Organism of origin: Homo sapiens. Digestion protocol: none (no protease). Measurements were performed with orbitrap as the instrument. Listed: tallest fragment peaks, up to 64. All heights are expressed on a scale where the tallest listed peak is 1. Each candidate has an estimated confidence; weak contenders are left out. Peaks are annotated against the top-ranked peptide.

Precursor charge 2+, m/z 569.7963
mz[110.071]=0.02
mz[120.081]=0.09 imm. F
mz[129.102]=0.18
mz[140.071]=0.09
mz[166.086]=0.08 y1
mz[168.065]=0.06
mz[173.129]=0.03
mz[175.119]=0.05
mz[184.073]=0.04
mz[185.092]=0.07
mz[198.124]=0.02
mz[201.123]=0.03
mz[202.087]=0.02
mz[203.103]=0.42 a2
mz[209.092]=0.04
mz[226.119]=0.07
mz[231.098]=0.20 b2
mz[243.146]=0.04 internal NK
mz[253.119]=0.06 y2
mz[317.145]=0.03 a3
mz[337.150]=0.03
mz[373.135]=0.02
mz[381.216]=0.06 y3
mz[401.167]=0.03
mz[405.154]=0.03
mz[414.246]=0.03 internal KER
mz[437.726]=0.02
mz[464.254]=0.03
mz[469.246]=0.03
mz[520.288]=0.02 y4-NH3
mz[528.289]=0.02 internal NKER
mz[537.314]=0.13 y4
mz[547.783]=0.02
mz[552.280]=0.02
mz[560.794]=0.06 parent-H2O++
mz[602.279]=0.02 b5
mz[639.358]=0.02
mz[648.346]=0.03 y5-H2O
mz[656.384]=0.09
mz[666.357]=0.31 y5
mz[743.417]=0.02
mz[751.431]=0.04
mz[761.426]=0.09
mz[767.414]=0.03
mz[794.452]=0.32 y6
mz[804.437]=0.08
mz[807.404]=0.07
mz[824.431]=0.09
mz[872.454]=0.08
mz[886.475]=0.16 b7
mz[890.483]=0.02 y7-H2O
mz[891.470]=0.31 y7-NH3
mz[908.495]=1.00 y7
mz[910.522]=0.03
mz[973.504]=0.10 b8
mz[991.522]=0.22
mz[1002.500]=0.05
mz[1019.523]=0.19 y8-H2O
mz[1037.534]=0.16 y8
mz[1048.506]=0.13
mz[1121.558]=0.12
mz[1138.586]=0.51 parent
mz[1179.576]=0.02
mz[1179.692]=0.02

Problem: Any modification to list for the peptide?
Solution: No, none to report.

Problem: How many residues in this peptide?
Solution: 9 residues long.

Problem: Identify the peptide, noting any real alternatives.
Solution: TENKERKSF 0.99

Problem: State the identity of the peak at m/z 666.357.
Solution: The ion y5 gives the peak at m/z 666.357; it corresponds to the last 5 residues (ERKSF), charge 1+.